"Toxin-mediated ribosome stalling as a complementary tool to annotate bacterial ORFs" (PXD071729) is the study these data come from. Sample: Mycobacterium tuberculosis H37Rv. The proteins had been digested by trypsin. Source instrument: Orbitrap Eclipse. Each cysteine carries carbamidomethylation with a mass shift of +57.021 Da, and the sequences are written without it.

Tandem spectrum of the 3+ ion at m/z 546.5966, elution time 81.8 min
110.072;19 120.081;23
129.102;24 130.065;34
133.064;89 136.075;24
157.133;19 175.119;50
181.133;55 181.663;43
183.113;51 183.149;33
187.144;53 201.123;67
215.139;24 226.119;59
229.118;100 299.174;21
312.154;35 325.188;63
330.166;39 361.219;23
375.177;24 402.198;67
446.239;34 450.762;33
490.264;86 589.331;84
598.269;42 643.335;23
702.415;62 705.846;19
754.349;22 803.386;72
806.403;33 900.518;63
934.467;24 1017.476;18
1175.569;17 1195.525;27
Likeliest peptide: IDTLTCQYHLW(+31.99)R
Match probability: 0.85
Runners-up: none close
Modified residues: dioxidation on W11; Mass error: +0.7 ppm; Backbone bonds with an ion: 7 of 11; Taxon: Mycobacterium tuberculosis
Peak annotations: y1 = 175.119, y4 = 643.335, y5 = 806.403, y6 = 934.467, y8 = 1195.525, y8++ = 598.269, b2 = 229.118, b3 = 330.166, y2-H2O = 375.177, y11-NH3++ = 754.349, b3-H2O = 312.154, a2 = 201.123, Imm-H = 110.072, Imm-Y = 136.075